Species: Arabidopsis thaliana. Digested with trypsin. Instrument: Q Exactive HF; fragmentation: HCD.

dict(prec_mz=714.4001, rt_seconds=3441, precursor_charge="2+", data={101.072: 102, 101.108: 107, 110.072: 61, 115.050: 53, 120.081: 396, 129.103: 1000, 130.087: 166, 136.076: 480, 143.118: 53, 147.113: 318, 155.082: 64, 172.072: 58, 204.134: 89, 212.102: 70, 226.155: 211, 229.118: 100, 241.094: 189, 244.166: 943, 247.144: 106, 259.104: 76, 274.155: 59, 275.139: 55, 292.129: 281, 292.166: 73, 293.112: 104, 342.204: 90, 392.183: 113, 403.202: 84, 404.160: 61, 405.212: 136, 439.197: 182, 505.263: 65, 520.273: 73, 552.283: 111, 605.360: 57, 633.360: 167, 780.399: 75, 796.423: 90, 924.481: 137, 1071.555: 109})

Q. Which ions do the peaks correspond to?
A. 147.113 -> y1 +K, 244.166 -> y2 +P, 292.166 -> b2 +KY, 520.273 -> b4 +EV, 633.360 -> b5 +I, 796.423 -> b6 +Y, 924.481 -> b7 +Q, 1071.555 -> b8 +F, 129.103 -> y1-H2O, 130.087 -> y1-NH3, 226.155 -> y2-H2O, 274.155 -> b2-H2O, 275.139 -> b2-NH3, 403.202 -> b3-H2O, 101.108 -> a1, 229.118 -> internal-EV, 292.129 -> internal-YQ, 293.112 -> internal-YE, 342.204 -> internal-EVI, 392.183 -> internal-YEV, 405.212 -> internal-IYQ, 439.197 -> internal-YQF, 505.263 -> internal-YEVI, 552.283 -> internal-IYQF, 101.072 -> Q immonium, 120.081 -> F immonium, 136.076 -> Y immonium

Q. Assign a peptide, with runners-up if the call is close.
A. KYEVIYQFIPK [0.99]

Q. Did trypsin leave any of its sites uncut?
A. No cut occurred after K1, so the count is 1.

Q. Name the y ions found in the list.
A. y1 and y2.

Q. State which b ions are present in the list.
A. b2, b4, b5, b6, b7 and b8.